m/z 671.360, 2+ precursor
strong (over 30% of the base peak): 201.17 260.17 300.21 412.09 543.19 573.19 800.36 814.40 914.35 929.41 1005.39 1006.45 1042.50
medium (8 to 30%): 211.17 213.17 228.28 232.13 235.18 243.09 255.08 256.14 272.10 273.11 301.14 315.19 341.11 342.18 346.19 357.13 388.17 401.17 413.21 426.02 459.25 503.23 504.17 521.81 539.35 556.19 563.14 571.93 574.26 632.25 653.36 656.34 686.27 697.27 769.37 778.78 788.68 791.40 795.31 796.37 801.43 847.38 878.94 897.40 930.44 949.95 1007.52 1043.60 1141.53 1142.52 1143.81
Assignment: AEVLENLNLNGR, 0.99
PTMs: none
Intensity explained: 41%
Protein's organism: Bacillus subtilis
Residues the ladder does not order: A1-E2, G11-R12
Peak labels: 201.17 b2; 232.13 y2; 272.10 a3; 300.21 b3; 346.19 y3; 459.25 y4; 521.81 y9++; 556.19 y5-NH3; 573.19 y5; 574.26 y5 iso1; 656.34 b6; 686.27 y6; 769.37 b7; 800.36 y7; 801.43 y7 iso1; 929.41 y8; 930.44 y8 iso1; 1042.50 y9; 1043.60 y9 iso1; 1141.53 y10

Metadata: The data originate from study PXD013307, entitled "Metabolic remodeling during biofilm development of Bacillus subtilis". Taxonomy: Bacillus subtilis subsp. subtilis NCIB 3610 = ATCC 6051 = DSM 10. Recorded for this sample: strain: NCIB 3610; material: pellicle biofilm cells; time: 32 h. The peptides result from digestion with trypsin. The technique used to fragment the peptides was HCD. Fragment m/z values are accurate only to about 0.5.